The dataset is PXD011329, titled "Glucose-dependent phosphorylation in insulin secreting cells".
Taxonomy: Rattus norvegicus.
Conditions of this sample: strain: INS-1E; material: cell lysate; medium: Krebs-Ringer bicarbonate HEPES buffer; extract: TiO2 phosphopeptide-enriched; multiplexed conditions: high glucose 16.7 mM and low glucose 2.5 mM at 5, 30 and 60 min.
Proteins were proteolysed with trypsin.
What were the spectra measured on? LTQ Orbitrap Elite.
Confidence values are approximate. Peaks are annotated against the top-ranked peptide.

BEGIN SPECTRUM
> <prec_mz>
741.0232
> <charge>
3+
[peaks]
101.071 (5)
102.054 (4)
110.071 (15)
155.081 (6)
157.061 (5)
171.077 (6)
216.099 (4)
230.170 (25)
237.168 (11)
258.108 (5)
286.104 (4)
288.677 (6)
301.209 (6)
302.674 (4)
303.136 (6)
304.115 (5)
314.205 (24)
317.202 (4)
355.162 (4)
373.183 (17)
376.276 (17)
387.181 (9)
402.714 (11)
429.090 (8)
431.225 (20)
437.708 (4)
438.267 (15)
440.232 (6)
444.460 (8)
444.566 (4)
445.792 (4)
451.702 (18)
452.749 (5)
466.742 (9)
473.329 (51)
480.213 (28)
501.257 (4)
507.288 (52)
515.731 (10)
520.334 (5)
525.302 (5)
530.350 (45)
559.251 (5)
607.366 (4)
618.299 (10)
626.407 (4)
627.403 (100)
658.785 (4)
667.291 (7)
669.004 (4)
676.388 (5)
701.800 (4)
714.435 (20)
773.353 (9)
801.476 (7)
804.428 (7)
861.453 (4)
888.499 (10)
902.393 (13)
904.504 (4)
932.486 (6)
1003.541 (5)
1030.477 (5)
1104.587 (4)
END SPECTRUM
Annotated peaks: 376.276 -> y(1) +K(tmt), 473.329 -> y(2) +P, 237.168 -> y(2)²⁺, 530.350 -> y(3) +G, 627.403 -> y(4) +P, 314.205 -> y(4)²⁺, 714.435 -> y(5) +S, 888.499 -> y(7) +SS, 301.209 -> b(1) +(tmt)-A, 438.267 -> b(2) +H, 303.136 -> b(3)²⁺ +S(ph), 773.353 -> b(5) +PA, 387.181 -> b(5)²⁺, 902.393 -> b(6) +E, 451.702 -> b(6)²⁺, 480.213 -> b(7)²⁺ +G, 515.731 -> b(8)²⁺ +A, 559.251 -> b(9)²⁺ +S, 667.291 -> b(11)²⁺ +TD, 507.288 -> b(3)-H3PO4, 302.674 -> b(4)-H3PO4²⁺, 804.428 -> b(6)-H3PO4, 402.714 -> b(6)-H3PO4²⁺, 431.225 -> b(7)-H3PO4²⁺, 932.486 -> b(8)-H3PO4, 466.742 -> b(8)-H3PO4²⁺, 618.299 -> b(11)-H3PO4²⁺, 701.800 -> b(12)-H2O²⁺, 155.081 -> PG internal, 216.099 -> GAS internal, 258.108 -> AEG internal, 286.104 -> STD-H2O internal, 304.115 -> STD internal, 355.162 -> PAEG internal, 102.054 -> E immonium, 110.071 -> H immonium, 230.170 -> cleaved tag
Candidates, best first:
  (tmt)-AHS(ph)PAEGASTDSSSPGPK(tmt) (high)
Molecular formula: C84[13C]8H148N23[15N]2O36P
Calculated monoisotopic mass: 2220.0466 Da
Intensity explained: 80%
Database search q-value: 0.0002
Organism: Rattus norvegicus
Measured neutral mass: 2220.048 Da